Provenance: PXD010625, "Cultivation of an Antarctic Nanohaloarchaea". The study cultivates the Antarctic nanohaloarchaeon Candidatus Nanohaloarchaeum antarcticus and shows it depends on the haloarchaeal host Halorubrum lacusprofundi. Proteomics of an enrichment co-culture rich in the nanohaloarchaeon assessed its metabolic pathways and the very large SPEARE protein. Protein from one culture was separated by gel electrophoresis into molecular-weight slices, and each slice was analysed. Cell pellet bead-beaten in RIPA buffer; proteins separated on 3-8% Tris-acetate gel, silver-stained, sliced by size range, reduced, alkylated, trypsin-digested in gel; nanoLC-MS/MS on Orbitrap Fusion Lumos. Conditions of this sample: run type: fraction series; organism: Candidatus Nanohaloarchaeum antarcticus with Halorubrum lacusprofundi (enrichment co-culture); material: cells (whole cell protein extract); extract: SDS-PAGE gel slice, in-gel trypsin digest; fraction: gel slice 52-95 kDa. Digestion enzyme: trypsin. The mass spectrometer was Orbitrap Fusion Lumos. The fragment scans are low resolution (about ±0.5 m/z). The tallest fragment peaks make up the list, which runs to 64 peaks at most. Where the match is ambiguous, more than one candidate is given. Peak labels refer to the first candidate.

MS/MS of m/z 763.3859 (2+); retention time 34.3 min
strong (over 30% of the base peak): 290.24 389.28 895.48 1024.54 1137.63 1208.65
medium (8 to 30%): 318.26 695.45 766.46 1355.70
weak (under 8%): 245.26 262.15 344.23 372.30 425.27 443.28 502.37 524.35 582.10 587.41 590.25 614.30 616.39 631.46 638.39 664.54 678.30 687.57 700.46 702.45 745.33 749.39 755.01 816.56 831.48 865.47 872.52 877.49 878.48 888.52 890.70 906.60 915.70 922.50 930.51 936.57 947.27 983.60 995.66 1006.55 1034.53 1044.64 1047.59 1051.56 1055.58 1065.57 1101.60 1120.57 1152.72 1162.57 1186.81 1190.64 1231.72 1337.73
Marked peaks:
y3 425.27
y4 524.35
y5 638.39
y6 695.45
y7 766.46
y8 895.48
y9 1024.54
y10 1137.63
y11 1208.65
y12 1355.70
b2 318.26
b3 389.28
b4 502.37
b5 631.46
b7 831.48
b8 888.52
b10 1101.60
y2-NH3 245.26
y8-H2O 877.49
y9-H2O 1006.55
y10-NH3 1120.57
y11-H2O 1190.64
a2 290.24
First choice: [Carbamidomethyl]-LFALEEAGNVYSR [0.80]